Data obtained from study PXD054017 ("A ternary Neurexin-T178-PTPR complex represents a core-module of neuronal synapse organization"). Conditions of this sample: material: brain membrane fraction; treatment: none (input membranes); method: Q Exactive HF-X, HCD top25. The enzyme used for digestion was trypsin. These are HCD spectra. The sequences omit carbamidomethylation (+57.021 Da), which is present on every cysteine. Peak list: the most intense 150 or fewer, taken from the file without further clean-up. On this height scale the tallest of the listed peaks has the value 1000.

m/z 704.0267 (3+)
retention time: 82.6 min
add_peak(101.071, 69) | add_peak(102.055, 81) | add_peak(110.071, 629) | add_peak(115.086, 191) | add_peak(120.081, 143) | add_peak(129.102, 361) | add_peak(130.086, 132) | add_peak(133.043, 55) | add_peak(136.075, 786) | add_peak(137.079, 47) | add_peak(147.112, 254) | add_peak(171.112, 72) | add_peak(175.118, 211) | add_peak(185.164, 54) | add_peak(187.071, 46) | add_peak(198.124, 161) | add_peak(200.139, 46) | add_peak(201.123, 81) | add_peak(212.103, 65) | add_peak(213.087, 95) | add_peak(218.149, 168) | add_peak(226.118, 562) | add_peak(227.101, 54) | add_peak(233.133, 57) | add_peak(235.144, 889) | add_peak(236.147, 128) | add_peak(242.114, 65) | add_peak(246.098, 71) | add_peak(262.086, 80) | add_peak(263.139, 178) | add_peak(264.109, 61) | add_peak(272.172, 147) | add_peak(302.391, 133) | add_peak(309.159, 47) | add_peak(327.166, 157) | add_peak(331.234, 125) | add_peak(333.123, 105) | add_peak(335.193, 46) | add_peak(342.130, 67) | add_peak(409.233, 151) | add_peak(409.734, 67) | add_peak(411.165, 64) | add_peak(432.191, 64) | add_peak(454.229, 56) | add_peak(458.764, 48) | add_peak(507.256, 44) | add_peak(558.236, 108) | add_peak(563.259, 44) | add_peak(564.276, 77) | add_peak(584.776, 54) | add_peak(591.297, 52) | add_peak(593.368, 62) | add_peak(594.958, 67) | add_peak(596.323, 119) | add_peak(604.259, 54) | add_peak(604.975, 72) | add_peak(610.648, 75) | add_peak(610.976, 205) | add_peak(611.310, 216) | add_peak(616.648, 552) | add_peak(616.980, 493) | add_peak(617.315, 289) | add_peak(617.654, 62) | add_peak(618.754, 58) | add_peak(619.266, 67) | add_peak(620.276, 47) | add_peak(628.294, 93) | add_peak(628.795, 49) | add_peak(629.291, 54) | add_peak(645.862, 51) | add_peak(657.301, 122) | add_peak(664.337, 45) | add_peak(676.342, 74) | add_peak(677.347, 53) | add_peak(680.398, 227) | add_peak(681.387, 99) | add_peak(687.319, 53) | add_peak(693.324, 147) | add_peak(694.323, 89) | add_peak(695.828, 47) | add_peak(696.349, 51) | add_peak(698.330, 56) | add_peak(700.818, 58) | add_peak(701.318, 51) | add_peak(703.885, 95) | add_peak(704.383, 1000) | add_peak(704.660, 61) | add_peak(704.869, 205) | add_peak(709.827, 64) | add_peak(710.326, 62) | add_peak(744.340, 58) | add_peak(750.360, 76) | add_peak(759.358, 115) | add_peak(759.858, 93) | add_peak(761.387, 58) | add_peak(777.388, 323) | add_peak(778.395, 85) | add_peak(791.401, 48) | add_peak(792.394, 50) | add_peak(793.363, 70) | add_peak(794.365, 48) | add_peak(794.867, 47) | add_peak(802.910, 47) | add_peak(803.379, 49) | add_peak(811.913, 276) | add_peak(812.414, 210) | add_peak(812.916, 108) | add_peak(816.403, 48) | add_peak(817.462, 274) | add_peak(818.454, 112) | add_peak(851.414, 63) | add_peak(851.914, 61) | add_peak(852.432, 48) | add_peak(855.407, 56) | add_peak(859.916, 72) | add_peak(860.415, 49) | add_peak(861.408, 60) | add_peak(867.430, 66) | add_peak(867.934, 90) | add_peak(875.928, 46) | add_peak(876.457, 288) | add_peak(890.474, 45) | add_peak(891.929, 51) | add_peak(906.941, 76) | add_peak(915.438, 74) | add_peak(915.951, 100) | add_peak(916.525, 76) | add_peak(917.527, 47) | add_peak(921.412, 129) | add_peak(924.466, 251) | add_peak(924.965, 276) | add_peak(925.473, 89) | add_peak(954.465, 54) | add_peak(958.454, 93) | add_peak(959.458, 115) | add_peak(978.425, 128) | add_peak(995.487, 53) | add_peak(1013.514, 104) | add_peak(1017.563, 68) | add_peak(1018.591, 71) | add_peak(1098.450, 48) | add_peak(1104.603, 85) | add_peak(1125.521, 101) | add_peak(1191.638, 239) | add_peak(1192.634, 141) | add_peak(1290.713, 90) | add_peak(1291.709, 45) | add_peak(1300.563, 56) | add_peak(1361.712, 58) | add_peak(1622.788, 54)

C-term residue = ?
Lysine (K)

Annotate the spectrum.
147.112 = y1 +K; 218.149 = y2 +A; 331.234 = y3 +L; 593.368 = y5 +YV; 680.398 = y6 +S; 817.462 = y7 +H; 409.233 = y7²⁺; 916.525 = y8 +V; 458.764 = y8²⁺; 1017.563 = y9 +T; 1104.603 = y10 +S; 1191.638 = y11 +S; 596.323 = y11²⁺; 1290.713 = y12 +V; 645.862 = y12²⁺; 681.387 = y13²⁺ +A; 761.387 = y14²⁺ +C; 811.913 = y15²⁺ +T; 875.928 = y16²⁺ +Q; 924.466 = y17²⁺ +P; 616.648 = y17³⁺; 263.139 = b2 +YV; 759.358 = b14²⁺; 129.102 = y1-H2O; 130.086 = y1-NH3; 200.139 = y2-H2O; 201.123 = y2-NH3; 802.910 = y15-H2O²⁺; 867.430 = y16-NH3²⁺; 915.951 = y17-NH3²⁺; 750.360 = b14-H2O²⁺; 235.144 = a2; 198.124 = int(PQ-CO); 226.118 = int(PQ); 262.086 = int(TC); 309.159 = int(PQT-H2O); 327.166 = int(PQT); 333.123 = int(TCA); 432.191 = int(TCAV); 558.236 = int(PQTCA); 657.301 = int(PQTCAV); 101.071 = Q immonium; 110.071 = H immonium; 133.043 = C(cam) immonium; 136.075 = Y immonium; 137.079 = Y immonium 13C; 236.147 = a2 13C; 409.734 = y7²⁺ 13C; 616.980 = y17³⁺ 13C; 617.315 = y17³⁺ 13C2; 617.654 = y17³⁺ 13C3; 759.858 = b14²⁺ 13C; 812.414 = y15²⁺ 13C; 812.916 = y15²⁺ 13C2; 818.454 = y7 13C; 867.934 = y16-NH3²⁺ 13C; 917.527 = y8 13C; 924.965 = y17²⁺ 13C; 925.473 = y17²⁺ 13C2; 1192.634 = y11 13C; 1291.709 = y12 13C

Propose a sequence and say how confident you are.
YVPQTCAVSSTVHSYVLAK (confidence 99%)
Another precursor seems to contribute: IGIFGQDEDVTSK, 2+, precursor 704.85. Ions: 171.112 = b2; 335.193 = y3; 793.363 = y7; 860.415 = b8; 921.412 = y8; 978.425 = y9; 1125.521 = y10